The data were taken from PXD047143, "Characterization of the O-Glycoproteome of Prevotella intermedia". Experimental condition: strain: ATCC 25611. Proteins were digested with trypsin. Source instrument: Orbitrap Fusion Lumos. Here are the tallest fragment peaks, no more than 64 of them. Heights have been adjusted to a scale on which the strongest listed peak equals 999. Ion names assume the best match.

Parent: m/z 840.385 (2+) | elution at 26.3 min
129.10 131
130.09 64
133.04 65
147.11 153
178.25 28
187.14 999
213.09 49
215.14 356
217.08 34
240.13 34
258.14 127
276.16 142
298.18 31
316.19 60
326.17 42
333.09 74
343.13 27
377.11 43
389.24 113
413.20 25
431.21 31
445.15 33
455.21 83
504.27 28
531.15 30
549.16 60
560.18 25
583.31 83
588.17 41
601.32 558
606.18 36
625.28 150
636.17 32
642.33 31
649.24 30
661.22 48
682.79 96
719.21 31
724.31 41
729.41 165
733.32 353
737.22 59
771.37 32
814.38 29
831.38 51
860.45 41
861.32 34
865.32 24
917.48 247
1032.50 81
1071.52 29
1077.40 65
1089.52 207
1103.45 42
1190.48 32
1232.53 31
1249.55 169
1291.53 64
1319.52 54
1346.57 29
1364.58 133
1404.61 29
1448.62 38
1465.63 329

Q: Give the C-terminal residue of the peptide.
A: K, lysine.

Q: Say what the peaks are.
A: y_1+ +K 147.11, y_2+ +E 276.16, y_3+ +I 389.24, y_4+ +D 504.27, y_5+ +P 601.32, y_6+ +K 729.41, y_7+ +M 860.45, y_13+ 1465.63, y_13++ 733.32, b_2+ +TI 215.14, b_12+ 1291.53, b_13+ +I 1404.61, y_1-H2O+ 129.10, y_1-NH3+ 130.09, y_2-H2O+ 258.14, y_5-H2O+ 583.31, y_13-H2O++ 724.31, a_2+ 187.14, precursor-H2O++ 831.38, internal PD 213.09, internal PDI 326.17, internal DC[Carbamidomethyl]G 333.09, internal PDIE 455.21, immonium C(cam) 133.04

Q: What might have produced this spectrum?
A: TIADC[Carbamidomethyl]GDSMKPDIEK, very strong